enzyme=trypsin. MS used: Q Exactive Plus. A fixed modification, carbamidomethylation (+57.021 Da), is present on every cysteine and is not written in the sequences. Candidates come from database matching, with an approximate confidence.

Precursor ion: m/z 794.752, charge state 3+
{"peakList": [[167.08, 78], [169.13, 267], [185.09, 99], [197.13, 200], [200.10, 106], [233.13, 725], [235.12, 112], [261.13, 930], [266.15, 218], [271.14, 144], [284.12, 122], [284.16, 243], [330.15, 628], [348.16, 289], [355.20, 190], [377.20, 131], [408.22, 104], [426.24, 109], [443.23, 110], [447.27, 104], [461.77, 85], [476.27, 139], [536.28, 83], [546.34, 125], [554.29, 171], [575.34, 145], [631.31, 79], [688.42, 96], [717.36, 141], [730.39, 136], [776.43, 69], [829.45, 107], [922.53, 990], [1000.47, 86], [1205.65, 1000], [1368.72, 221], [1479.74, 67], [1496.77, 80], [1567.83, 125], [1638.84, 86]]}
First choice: M[Oxidation]LSLPSVAAQYPADPHLVVTEK
Reliability: 99%
Calculated monoisotopic mass: 2381.2301 Da | Backbone bonds with an ion: 11 of 21 | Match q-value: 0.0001 | Observed mass: 2381.234 Da
Ions assigned: int(PS-H2O) (167.08), int(PS) (185.09), b2-CH4SO (197.13), int(AQ) (200.10), a2 (233.13), int(PH) (235.12), b2 (261.13), int(AAQ) (271.14), int(PAD) (284.12), b3-CH4SO (284.16), b3-H2O (330.15), b3 (348.16), int(PSVA) (355.20), y3 (377.20), int(PSVAA) (426.24), b4-H2O (443.23), int(PHLV) (447.27), y8(2+) (461.77), y4 (476.27), int(PHLVV) (546.34), int(PSVAAQ) (554.29), y5 (575.34), int(PADPHL) (631.31), y6 (688.42), y8 (922.53), y11 (1205.65), y12 (1368.72), y13-NH3 (1479.74), y13 (1496.77), y15 (1638.84)